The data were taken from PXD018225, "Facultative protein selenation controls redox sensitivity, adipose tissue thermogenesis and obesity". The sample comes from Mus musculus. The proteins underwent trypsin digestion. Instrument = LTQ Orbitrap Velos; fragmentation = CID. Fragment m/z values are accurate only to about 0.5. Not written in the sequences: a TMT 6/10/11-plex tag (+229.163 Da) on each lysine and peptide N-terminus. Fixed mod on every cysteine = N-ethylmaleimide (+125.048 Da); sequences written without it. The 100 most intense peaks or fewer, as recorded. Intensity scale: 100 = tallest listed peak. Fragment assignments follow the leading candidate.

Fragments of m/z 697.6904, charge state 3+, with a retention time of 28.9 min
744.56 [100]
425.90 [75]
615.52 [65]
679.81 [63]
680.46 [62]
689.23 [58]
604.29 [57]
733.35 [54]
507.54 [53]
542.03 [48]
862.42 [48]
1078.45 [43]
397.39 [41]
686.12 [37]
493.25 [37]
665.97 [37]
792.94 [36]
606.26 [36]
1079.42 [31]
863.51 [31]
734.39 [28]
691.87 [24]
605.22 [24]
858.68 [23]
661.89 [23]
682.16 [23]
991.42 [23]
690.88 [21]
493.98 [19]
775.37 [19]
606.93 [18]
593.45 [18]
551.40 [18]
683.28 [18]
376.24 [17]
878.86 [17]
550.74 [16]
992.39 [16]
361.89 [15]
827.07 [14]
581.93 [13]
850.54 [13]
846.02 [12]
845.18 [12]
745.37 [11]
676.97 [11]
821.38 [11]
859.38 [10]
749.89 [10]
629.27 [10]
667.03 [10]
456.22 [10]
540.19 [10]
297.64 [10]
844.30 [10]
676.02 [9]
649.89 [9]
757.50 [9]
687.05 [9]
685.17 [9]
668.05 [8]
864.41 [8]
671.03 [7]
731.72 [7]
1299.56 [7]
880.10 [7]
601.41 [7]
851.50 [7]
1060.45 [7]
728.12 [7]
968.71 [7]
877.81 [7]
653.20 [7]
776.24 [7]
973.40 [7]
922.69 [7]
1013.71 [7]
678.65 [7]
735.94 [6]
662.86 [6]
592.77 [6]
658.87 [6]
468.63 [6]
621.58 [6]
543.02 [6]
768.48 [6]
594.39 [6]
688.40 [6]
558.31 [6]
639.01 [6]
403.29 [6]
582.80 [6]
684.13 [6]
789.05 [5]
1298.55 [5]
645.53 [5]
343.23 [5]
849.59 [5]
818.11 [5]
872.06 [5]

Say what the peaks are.
376.24 -> y1, 604.29 -> y2, 733.35 -> y3, 862.42 -> y4, 991.42 -> y5, 1078.45 -> y6, 1298.55 -> y8, 649.89 -> y8²⁺, 685.17 -> y9²⁺, 749.89 -> y10²⁺, 343.23 -> b1, 456.22 -> b2, 593.45 -> b3, 361.89 -> b4²⁺, 397.39 -> b5²⁺, 850.54 -> b6, 425.90 -> b6²⁺, 1013.71 -> b7, 507.54 -> b7²⁺, 550.74 -> b8²⁺, 615.52 -> b9²⁺, 679.81 -> b10²⁺, 744.56 -> b11²⁺, 858.68 -> b12²⁺, 844.30 -> y4-H2O, 973.40 -> y5-H2O, 775.37 -> b5-H2O, 542.03 -> b8-H2O²⁺, 606.26 -> b9-H2O²⁺, 540.19 -> y6²⁺ or y11-H2O³⁺, 691.87 -> parent-H2O³⁺, 594.39 -> b3+i, 605.22 -> y2+i, 734.39 -> y3+i, 776.24 -> b5-H2O+i, 851.50 -> b6+i, 863.51 -> y4+i, 992.39 -> y5+i, 1079.42 -> y6+i

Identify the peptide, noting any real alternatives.
  IIHEAGYSEEECK, secure

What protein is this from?
Guanine nucleotide-binding protein G(i) subunit alpha-1 (Gnai1, B2RSH2), residues 55 to 67.